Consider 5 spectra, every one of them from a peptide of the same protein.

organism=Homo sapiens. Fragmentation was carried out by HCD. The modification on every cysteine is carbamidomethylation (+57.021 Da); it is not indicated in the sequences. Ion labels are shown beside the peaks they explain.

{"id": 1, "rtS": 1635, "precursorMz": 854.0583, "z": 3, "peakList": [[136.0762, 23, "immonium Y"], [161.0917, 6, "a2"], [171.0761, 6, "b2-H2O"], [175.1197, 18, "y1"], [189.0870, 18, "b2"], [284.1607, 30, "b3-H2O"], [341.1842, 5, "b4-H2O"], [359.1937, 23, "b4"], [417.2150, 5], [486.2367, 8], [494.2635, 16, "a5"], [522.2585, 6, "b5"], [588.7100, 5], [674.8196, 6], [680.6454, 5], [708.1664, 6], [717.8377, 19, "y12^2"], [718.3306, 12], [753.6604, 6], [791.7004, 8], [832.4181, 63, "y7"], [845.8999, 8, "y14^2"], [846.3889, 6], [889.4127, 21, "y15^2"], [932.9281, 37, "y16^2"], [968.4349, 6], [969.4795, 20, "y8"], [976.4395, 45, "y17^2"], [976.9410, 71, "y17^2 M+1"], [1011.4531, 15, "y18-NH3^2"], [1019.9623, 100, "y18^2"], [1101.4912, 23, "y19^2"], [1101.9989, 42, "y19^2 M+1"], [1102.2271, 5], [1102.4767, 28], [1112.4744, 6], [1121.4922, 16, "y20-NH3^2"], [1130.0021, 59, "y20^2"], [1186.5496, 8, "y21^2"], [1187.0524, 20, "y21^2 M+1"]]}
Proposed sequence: STLGYSSSSQQSSQYHPSHQAHR
Assignment confidence: high, 99%

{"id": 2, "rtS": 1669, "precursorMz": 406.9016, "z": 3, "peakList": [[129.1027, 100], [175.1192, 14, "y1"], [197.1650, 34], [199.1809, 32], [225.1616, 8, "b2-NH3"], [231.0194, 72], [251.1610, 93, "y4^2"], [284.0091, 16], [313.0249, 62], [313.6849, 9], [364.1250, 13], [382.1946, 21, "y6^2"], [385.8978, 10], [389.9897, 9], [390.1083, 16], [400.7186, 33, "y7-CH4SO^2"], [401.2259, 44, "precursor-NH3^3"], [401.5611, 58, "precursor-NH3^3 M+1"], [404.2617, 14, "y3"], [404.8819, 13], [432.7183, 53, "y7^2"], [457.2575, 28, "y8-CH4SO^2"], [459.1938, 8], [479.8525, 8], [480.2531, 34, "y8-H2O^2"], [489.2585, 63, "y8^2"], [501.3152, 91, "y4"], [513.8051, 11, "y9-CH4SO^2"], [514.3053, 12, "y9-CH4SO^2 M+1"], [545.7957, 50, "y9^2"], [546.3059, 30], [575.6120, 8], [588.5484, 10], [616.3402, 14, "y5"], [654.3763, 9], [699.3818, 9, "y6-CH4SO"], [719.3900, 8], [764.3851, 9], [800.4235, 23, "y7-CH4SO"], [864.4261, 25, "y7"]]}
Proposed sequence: KLLTM(+15.99)DPTKR
Assignment confidence: high, 99%

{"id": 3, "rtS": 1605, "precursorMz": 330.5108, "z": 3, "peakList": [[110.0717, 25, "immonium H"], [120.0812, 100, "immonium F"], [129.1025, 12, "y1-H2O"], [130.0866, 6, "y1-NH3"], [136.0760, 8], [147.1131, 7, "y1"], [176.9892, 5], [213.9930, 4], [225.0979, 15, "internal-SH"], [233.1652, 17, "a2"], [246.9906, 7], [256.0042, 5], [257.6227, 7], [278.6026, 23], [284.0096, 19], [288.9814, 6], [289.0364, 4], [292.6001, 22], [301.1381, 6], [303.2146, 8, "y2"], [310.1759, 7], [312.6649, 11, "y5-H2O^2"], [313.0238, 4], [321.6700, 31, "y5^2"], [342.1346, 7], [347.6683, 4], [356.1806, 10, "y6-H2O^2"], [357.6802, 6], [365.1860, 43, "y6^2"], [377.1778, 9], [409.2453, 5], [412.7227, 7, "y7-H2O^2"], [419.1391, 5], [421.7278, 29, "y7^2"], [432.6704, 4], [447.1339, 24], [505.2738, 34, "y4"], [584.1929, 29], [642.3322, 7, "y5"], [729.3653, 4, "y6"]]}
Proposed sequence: FLSHSDRK
Assignment confidence: high, 99%

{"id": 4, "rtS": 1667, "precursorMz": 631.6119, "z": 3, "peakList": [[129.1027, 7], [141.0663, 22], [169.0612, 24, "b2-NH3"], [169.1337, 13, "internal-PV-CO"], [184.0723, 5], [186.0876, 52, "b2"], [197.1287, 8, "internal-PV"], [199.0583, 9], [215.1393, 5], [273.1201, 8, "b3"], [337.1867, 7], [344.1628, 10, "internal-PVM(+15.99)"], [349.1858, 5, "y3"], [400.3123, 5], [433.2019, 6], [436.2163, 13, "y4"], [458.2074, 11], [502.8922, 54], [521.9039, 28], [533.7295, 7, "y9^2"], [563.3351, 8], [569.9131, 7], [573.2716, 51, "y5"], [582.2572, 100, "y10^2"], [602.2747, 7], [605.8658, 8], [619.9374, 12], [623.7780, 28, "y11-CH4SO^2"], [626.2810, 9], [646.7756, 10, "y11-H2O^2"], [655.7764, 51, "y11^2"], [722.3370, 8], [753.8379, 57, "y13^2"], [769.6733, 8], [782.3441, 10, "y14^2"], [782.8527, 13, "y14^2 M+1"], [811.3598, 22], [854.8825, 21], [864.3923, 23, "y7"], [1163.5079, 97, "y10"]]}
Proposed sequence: ANSGGPVM(+15.99)PSDYQHSSSR
Assignment confidence: high, 99%

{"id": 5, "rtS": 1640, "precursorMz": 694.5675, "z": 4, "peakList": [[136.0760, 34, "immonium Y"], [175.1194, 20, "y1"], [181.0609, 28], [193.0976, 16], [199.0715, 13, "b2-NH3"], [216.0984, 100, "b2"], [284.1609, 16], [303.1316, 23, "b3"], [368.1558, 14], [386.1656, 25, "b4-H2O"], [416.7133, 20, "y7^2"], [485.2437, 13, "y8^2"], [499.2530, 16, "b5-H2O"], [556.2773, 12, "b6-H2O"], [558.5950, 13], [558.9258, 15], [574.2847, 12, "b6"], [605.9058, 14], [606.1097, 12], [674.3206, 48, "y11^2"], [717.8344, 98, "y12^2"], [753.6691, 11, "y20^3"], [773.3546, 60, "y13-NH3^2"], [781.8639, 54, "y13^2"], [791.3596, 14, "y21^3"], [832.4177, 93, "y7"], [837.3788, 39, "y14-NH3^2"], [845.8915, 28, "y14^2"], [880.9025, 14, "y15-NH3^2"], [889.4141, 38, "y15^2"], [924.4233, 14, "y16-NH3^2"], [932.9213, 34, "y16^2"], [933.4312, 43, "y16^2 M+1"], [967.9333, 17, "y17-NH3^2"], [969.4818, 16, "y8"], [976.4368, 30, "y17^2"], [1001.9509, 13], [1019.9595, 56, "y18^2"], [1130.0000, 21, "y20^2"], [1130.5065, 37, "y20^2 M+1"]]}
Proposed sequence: SQSTLGYSSSSQQSSQYHPSHQAHR
Assignment confidence: high, 99%

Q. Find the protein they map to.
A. Cyclin-dependent kinase 19 (CDK19, Q9BWU1).

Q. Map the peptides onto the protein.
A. FLSHSDRK (85-92), KLLTMDPTKR (314-323), ANSGGPVMPSDYQHSSSR (447-464), SQSTLGYSSSSQQSSQYHPSHQAHR (477-501), STLGYSSSSQQSSQYHPSHQAHR (479-501).

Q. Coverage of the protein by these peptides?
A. Coverage 12% (61/502 residues).